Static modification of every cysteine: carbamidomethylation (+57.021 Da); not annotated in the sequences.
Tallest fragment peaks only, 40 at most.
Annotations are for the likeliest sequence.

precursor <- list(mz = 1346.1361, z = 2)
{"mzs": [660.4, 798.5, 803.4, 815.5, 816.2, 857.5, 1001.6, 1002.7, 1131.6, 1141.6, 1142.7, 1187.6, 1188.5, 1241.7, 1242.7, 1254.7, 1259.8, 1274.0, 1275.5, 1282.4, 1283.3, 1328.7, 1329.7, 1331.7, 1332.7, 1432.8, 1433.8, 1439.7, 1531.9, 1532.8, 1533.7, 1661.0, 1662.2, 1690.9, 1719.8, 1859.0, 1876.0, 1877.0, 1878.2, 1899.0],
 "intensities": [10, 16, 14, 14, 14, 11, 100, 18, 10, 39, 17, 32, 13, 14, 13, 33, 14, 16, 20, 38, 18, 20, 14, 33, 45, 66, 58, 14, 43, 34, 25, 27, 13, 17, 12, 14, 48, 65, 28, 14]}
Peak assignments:
- b7, 660.4
- b9-18, 798.5
- y6, 803.4
- y15^2+, 816.2
- y8, 1001.6
- y8 isotope, 1002.7
- y10, 1187.6
- y10 isotope, 1188.5
- b14-18, 1241.7
- b14-18 isotope, 1242.7
- b14, 1259.8
- y25^2+, 1282.4
- y12, 1331.7
- y13, 1432.8
- y13 isotope, 1433.8
- y14, 1531.9
- y14 isotope, 1532.8
- b19, 1690.9
- y18-17, 1859.0
- y18, 1876.0
- y18 isotope, 1877.0
Sequence: GAPVDGYGVGTSVVTGSGEPTCSFVYK (90%)
Modifications: only the fixed ones
Intensity explained: 63%
Bonds covered: 10 of 26
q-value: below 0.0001
Observed mass: 2690.258 Da

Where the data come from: The sample was obtained from Cutibacterium granulosum DSM 20700. Peptides were generated by digestion with trypsin. Tandem mass spectra were obtained on Orbitrap Fusion Lumos by means of CID fragmentation. The fragment scans are low resolution (about ±0.5 m/z).